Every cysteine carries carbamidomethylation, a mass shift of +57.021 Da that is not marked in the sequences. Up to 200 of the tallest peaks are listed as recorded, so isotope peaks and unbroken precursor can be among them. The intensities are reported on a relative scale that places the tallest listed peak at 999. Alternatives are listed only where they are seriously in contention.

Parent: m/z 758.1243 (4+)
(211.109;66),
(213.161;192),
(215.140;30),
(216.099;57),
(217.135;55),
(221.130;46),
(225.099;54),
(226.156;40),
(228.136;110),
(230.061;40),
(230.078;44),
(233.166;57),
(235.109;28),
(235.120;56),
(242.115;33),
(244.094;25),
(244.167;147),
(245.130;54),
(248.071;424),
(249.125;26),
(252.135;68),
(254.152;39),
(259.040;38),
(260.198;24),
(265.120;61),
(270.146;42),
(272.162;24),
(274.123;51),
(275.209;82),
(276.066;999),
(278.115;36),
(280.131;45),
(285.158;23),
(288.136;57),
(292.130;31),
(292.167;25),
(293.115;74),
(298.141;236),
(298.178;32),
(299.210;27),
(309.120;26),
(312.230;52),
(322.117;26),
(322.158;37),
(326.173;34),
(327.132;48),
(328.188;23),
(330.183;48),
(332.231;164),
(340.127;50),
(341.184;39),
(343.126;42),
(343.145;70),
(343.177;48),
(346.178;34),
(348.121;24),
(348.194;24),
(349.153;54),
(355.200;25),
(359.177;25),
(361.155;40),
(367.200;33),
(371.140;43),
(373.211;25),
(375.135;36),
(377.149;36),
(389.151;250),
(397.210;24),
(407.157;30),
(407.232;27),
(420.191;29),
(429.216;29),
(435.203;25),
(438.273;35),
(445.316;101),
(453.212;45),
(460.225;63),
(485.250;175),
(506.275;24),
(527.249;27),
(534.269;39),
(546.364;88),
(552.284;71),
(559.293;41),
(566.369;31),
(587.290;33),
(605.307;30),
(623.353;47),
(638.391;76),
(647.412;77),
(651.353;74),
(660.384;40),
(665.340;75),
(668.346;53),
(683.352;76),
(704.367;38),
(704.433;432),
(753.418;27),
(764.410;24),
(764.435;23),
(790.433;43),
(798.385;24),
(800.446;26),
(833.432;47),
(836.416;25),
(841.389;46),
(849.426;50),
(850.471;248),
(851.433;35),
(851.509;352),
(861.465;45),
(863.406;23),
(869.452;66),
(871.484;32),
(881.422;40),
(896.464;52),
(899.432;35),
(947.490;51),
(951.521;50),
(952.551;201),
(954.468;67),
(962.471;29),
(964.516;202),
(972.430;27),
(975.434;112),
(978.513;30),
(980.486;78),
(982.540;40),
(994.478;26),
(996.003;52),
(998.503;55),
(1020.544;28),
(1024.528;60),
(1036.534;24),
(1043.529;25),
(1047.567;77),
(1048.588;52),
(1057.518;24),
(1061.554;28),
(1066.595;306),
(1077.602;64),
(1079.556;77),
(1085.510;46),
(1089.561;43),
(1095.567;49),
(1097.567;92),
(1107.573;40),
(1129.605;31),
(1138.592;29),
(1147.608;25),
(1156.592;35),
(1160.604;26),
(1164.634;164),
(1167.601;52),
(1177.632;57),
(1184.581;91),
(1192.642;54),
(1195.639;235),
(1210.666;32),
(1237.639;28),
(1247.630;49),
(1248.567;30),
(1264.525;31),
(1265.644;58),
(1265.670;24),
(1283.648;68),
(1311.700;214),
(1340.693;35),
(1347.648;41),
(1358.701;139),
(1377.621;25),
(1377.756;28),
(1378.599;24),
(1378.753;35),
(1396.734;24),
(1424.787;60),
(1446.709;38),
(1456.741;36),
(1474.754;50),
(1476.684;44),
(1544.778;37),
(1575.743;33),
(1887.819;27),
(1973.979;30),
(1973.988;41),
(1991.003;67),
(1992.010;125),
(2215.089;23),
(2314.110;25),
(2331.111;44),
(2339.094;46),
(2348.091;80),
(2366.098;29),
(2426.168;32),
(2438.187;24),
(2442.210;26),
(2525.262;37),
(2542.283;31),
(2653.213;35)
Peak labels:
- 275.209: y2 +KK
- 332.231: y3 +G
- 445.316: y4 +L
- 546.364: y5 +T
- 647.412: y6 +T
- 704.433: y7 +G
- 851.509: y8 +F
- 952.551: y9 +T
- 1066.595: y10 +N
- 1195.639: y11 +E
- 1358.701: y12 +Y
- 1544.778: y13 +W
- 1991.003: y17
- 996.003: y17^2
- 2215.089: y19 +SH
- 2542.283: y22 +VID
- 276.066: b2 +N(deam)C
- 389.151: b3 +I
- 587.290: b5 +VV
- 1048.588: y10-18
- 1177.632: y11-18
- 1340.693: y12-18
- 1973.988: y17-17
- 2426.168: y21-17
- 2525.262: y22-17
- 259.040: b2-17
- 371.140: b3-18
- 683.352: b6-17
- 248.071: a2
- 361.155: a3
- 559.293: a5
- 213.161: int(IV)
- 215.140: int(TL)
- 216.099: int(NT)
- 217.135: int(PF-28)
- 221.130: int(FT-28)
- 225.099: int(SH)
- 235.120: int(HP)
- 244.094: int(EN)
- 245.130: int(PF)
- 249.125: int(FT)
- 254.152: int(TLG-18)
- 265.120: int(YE-28)
- 272.162: int(TLG)
- 274.123: int(CI)
- 288.136: int(TW)
- 293.115: int(YE)
- 299.210: int(LGK)
- 312.230: int(IVV)
- 322.117: int(DSH-18)
- 328.188: int(VID)
- 340.127: int(DSH)
- 346.178: int(PFT)
- 373.211: int(GTTL)
- 407.157: int(YEN)
- 420.191: int(NTFG)
- 453.212: int(IDSH)
- 1992.010: y17 M+1
Best candidate: N(deam)CIVVIDSHPFTTWYENTFGTTLGKK (confidence 99%)
Modified residues: deamidation on N1
Precursor error: +1.3 ppm
Share of listed intensity explained: 46%
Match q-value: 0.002
Species: Plasmodium falciparum

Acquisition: The origin of the sample is Plasmodium falciparum 3D7. The study asks whether Plasmodium falciparum has a Mediator complex. It identifies interaction partners of the conserved Mediator subunit PfMed31 by co-immunoprecipitation of HA-tagged PfMed31 from parasites, followed by mass spectrometry. Only one pull-down run is deposited. For digestion, trypsin was used. MS/MS acquired on Q Exactive.